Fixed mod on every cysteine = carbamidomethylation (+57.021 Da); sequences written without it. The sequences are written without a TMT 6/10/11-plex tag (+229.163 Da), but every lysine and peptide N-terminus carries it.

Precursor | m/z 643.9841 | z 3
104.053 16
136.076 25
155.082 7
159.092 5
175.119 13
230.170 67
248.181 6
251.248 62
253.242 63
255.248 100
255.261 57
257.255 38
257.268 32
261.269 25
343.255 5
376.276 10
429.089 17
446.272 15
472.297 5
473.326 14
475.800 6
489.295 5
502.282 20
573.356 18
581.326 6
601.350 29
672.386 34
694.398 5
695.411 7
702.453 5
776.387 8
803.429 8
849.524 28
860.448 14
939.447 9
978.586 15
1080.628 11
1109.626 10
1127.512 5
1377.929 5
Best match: GTGGVAMGMYNTDASIR
Probability: 99%
Calculated mass: 1928.9287 Da
Precursor mass error: +0.9 ppm
Cleavages seen: 9 of 16
Protein: Isocitrate dehydrogenase [NADP] (A0A3Q2C9H4)
Organism: Cyprinodon variegatus
Neutral mass: 1928.930 Da
Fragment matches:
ion	m/z
M immonium	104.053
Y immonium	136.076
y1	175.119
cleaved tag	230.170
y4	446.272
b4	502.282
a5	573.356
b5	601.350
b6	672.386
y7	776.387
b7	803.429
b8	860.448
y8	939.447
y10	1127.512

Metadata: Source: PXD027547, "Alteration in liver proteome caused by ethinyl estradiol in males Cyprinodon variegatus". The sample material stems from Cyprinodon variegatus. Recorded for this sample: run type: fraction series; material: liver; sex: male; TMT mix: 5 ethinyl estradiol 100 ng/L pools and 5 solvent control (DMSO) pools; time: 7 days exposure. Protease: trypsin. Spectra from LTQ Orbitrap Elite.